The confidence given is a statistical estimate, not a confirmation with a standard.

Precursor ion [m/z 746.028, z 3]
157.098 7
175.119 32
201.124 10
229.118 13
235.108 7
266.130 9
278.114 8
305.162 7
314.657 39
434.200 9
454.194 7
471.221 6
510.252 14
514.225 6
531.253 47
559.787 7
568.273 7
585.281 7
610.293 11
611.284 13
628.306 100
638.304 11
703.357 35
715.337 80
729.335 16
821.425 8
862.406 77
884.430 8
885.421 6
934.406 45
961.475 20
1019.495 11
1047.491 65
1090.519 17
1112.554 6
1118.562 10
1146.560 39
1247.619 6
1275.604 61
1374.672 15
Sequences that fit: {"[Carbamidomethyl]-YGGLHFSDLVEVFSPPGSDR": 0.50, "YGGLH[Carbamidomethyl]FSDLVEVFSPPGSDR": 0.15}
The doubt is over which residue is modified.
Marked peaks, assuming the first:
y6+ 628.31
y7+ 715.34
y8+ 862.41
b9+ 1047.49
b11+ 1275.60
y5+ 531.25
b8+ 934.41
y6++ 314.66
b10+ 1146.56
y1+ 175.12
y9+ 961.48
y10+ 1090.52
b12+ 1374.67
y6-NH3+ 611.28
int(DL) 229.12
y6-H2O+ 610.29
a9+ 1019.50
b11++ 638.30
a10+ 1118.56
int(DL-CO) 201.12
y4+ 434.20
y5++ 266.13
b2+ 278.11
int(FS) 235.11
int(PPGSD) 454.19
b5+ 585.28
y5-NH3+ 514.23

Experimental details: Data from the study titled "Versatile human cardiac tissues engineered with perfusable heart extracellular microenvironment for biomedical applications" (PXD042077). Taxon: Sus scrofa domesticus. Experimental condition: material: decellularized heart extracellular matrix hydrogel. Protease for the digest: trypsin. Fragmentation by HCD; spectra measured on Q Exactive HF.